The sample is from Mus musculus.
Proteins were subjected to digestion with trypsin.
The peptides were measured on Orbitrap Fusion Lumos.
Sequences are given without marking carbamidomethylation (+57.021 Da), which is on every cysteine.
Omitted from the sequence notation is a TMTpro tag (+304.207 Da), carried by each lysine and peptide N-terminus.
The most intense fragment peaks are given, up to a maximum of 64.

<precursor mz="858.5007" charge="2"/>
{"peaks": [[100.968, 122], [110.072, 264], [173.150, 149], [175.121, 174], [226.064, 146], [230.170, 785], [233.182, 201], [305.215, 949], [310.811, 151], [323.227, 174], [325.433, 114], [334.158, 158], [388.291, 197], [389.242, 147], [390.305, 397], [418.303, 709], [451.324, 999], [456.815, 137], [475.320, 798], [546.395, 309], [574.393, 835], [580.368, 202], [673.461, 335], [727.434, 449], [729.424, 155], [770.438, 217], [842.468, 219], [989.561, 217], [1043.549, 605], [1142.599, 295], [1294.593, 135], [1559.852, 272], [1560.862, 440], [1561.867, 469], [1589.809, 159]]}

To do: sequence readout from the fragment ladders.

At charge 2+, a precursor m/z of 858.5007 gives a neutral mass of 1714.987 Da.

We read the y series from the C-terminus, starting from water plus a proton (19.018):
y1 451.324: +432.306 = K(+304.21)
y2 580.368: +129.044 = E
y3 727.434: +147.066 = F
y4 842.468: +115.034 = D
y(n) 1043.549: +201.081 = a gap consistent with N + S
y(n) 1142.599: +99.050 = V
Subtract the last y ion from the whole peptide (MH+): 573.40 = a gap consistent with L/I + R, after taking off the terminal +304.21

b ions read from the N-terminal end; the starting point is a proton (1.007):
b1 418.303: +417.296 = L/I with the terminal +304.21
b2 475.320: +57.017 = G
b3 574.393: +99.073 = V
b4 673.461: +99.068 = V
b(n) 989.561: +316.100 = a stretch of undetermined residues
Step from the last b ion to MH+ less water: 708.42 = a stretch of undetermined residues

Combined: LGVV(201.081 Da)DFEK. These steps give only the mass of each gap. I and L are not distinguished.

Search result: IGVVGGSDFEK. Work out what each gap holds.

GGS accounts for the 201.081 gap (calc. 201.075).
The peptide's calculated mass is 1714.975 Da.

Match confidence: firm
Peak assignments:
305.22 whole tag
390.31 a1
418.30 b1
451.32 y1
475.32 b2
546.40 a3
574.39 b3
580.37 y2
673.46 b4
727.43 y3
842.47 y4
989.56 b8
1043.55 y7
1142.60 y8